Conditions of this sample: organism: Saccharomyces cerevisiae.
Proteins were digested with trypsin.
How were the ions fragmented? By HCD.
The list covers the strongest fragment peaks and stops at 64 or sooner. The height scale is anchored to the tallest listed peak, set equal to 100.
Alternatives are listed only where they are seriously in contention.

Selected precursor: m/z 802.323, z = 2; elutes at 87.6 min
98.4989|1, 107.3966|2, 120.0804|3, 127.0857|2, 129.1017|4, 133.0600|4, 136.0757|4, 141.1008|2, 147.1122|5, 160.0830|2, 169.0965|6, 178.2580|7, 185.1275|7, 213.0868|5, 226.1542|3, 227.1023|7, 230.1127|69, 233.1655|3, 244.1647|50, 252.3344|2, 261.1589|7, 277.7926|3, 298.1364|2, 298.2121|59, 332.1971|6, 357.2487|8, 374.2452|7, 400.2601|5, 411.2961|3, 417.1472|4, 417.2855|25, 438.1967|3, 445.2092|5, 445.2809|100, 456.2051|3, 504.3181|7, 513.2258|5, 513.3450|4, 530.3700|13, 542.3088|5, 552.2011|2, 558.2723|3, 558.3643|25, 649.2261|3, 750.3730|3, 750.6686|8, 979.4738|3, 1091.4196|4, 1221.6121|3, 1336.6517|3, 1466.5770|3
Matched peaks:
230.1127: y2
513.2258: y5
213.0868: y2-NH3
1091.4196: b9
133.0600: y1
417.1472: b4
136.0757: imm. Y
649.2261: b6-H2O
456.2051: y4
438.1967: y4-H2O
120.0804: imm. F
Peptide call: DGPM[Oxidation]SYYNFGPEPN, more likely than not, 80%